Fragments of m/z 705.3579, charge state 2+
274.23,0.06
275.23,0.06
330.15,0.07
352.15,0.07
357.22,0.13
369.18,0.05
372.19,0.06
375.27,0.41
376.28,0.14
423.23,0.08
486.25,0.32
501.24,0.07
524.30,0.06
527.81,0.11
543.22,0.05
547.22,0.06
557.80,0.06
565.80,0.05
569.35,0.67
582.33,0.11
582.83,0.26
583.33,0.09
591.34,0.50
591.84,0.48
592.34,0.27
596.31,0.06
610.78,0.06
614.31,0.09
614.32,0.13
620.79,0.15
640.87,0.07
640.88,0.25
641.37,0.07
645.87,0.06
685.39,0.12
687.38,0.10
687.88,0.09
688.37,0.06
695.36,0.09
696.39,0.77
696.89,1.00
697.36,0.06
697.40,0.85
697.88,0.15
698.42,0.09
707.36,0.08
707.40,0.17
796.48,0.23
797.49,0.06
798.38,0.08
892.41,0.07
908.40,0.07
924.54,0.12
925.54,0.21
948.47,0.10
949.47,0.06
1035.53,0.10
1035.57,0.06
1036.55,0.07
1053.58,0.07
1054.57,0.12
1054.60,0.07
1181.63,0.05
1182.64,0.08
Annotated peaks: [(274.23, "y2 +VR"), (375.27, "y3 +T"), (569.35, "y4 +H(+57.02)"), (697.40, "y5 +Q"), (796.48, "y6 +V"), (924.54, "y7 +Q"), (1053.58, "y8 +E"), (1181.63, "y9 +Q"), (591.34, "y9++"), (640.88, "y10++ +V"), (357.22, "b3 +EVQ"), (486.25, "b4 +E"), (614.32, "b5 +Q"), (1035.53, "b8 +VQH(+57.02)"), (582.33, "y9-H2O++"), (596.31, "b5-H2O"), (695.36, "b6-H2O"), (685.39, "a6"), (696.39, "parent-H2O++"), (376.28, "y3 M+1"), (797.49, "y6 M+1")]
Top candidate: EVQEQVQH(+57.02)TVR
Reliability: high, 90%
Modifications: carbamidomethylation on H8; Chemical formula: C58H96N20O21; Share of listed intensity explained: 50%; Bond coverage: 9 of 10; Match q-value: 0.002; Species: Saccharomyces cerevisiae; Neutral mass: 1408.701 Da

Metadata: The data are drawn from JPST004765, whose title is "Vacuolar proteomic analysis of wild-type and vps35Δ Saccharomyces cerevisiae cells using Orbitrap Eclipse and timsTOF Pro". The sample analysed here came from Saccharomyces cerevisiae. The digestion used trypsin. Fragment tolerance: 0.5 m/z.